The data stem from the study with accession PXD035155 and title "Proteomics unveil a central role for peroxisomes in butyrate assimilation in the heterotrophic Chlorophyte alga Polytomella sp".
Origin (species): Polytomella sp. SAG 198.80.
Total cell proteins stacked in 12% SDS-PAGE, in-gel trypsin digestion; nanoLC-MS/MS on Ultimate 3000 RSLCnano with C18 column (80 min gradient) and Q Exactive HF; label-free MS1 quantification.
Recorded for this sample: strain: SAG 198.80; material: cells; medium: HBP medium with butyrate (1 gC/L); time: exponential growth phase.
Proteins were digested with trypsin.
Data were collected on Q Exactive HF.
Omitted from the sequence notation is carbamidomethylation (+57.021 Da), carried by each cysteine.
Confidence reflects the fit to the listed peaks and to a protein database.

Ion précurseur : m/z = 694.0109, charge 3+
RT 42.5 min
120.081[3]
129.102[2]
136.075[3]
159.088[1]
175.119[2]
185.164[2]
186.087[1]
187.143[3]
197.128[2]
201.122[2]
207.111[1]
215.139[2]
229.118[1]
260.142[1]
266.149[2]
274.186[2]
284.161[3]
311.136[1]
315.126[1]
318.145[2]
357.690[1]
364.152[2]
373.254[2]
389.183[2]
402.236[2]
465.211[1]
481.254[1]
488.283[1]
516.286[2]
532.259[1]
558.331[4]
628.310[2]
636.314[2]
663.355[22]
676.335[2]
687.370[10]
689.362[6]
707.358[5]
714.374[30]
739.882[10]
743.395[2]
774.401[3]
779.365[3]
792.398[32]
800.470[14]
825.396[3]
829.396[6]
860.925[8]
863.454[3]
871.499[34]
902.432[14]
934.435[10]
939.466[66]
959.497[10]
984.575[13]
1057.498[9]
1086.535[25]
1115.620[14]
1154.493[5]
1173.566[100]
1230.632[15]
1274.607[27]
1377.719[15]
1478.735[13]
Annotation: 175.12 is y1; 185.16 is a2; 274.19 is y2; 357.69 is y6 2+; 373.25 is y3; 488.28 is y4; 714.37 is y6; 825.40 is y15 2+; 829.40 is y7; 860.93 is y16 2+; 902.43 is y17-CH4SO 2+; 934.44 is y17 2+; 1057.50 is y9
Peptide call: VIM[+15.9949]ASEVGVVDIDPEDVVR and a sodium ion in place of a proton (+21.982 Da), position not fixed by the fragments
Reliability: tentative, 40%
Other contenders: something else (tentative, 60%)